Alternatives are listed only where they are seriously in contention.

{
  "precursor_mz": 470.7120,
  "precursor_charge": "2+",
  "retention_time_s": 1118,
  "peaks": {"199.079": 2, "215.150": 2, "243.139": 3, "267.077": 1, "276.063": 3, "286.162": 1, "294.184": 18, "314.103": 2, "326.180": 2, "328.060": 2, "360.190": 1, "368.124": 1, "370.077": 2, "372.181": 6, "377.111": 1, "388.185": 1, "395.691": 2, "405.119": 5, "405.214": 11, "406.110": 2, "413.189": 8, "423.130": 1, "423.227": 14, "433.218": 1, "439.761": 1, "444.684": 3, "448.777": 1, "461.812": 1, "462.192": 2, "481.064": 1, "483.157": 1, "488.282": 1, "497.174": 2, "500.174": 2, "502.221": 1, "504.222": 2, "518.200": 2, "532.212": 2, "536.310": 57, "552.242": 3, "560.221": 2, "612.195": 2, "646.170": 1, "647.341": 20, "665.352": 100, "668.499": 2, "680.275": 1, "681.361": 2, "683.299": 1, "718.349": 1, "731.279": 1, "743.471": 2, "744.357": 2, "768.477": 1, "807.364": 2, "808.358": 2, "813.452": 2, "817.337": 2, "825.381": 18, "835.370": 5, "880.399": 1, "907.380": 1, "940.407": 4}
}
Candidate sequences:
- DC[Carbamidomethyl]ELEFK (0.99)
PTMs: carbamidomethylation on C2 | Chemical formula: C40H61N9O15S | Intensity explained: 76% | Precursor neutral mass: 939.409 Da | Order not fixed by the main ion series: F6-K7
Peak labels: 665.35 y5, 536.31 y4, 647.34 y5-H2O, 825.38 y6, 294.18 y2, 423.23 y3, 405.21 y3-H2O, 413.19 y6 2+, 940.41 p, 276.06 b2, 808.36 y6-NH3, 518.20 b4, 807.36 y6-H2O, 500.17 b4-H2O, 532.21 internal-C[Carbamidomethyl]ELE, 462.19 p-NH3 2+, 377.11 a3

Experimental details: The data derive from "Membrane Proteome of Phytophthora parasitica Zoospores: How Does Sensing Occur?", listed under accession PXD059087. The material is from Phytophthora nicotianae. Sample details: material: zoospore flagella membrane fraction; time: zoospore stage; medium: V8 liquid medium, then 2% water agar for 7 days, zoospores released in water; extract: membrane-enriched (Mem-PER), SDS-PAGE gel band in-gel tryptic digest. The enzyme used for digestion was trypsin. The instrument in this experiment was timsTOF Pro.